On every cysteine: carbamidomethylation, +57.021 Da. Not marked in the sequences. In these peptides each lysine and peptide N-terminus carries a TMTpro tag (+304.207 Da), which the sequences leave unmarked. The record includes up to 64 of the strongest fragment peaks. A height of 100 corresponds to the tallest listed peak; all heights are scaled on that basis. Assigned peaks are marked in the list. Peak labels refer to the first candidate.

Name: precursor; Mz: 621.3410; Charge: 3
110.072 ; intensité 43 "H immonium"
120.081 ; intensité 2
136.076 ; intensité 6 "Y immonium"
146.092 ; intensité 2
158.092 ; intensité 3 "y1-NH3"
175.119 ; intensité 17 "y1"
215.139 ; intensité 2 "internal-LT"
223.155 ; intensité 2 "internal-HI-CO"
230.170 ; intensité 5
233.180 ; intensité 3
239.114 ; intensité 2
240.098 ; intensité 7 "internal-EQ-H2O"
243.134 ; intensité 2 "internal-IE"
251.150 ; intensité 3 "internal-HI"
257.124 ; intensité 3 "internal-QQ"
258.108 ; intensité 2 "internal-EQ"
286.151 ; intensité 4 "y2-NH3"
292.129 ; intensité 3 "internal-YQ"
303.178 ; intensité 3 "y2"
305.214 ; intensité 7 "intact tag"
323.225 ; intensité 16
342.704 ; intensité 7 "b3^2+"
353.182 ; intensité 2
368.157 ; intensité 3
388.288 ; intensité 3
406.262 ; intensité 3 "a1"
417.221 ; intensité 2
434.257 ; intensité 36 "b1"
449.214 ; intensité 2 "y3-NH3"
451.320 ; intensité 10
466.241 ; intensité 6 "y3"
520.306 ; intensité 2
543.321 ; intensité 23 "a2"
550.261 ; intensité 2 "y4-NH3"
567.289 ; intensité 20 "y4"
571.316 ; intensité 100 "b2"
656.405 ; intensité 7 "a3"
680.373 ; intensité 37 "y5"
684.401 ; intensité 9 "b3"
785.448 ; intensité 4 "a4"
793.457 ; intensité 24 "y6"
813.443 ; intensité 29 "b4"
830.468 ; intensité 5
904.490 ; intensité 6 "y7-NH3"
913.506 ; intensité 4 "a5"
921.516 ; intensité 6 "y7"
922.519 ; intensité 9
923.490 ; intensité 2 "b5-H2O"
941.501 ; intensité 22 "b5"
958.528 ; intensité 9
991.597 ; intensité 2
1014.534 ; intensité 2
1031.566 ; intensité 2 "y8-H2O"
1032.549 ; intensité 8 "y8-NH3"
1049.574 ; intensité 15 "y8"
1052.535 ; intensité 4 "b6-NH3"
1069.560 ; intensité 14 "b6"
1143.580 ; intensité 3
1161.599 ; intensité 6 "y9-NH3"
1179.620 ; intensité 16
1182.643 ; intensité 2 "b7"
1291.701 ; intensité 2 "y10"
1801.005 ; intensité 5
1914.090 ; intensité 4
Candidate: EHIEQQILTYQR (prob. 0.99)
Elemental formula: C76[13C]7H133N21[15N]2O25
Bonds covered: 11 of 11
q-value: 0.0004
Protein match: Exocyst complex component 7 (EXOC7, A0A9F5ISS9)
Location: 595-606
Taxon: Python bivittatus
Measured neutral mass: 1861.001 Da
Residues the ladder does not order: none

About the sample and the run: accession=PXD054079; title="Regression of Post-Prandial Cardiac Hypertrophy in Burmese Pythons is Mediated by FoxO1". Sample from Python bivittatus. The sample: material: heart ventricle tissue; mixed: pooled feeding timepoints (TMT multiplex). The proteins were cleaved with trypsin. The instrument in this experiment was Q Exactive HF-X. The software merged each recognised isotope cluster into one peak at charge 1.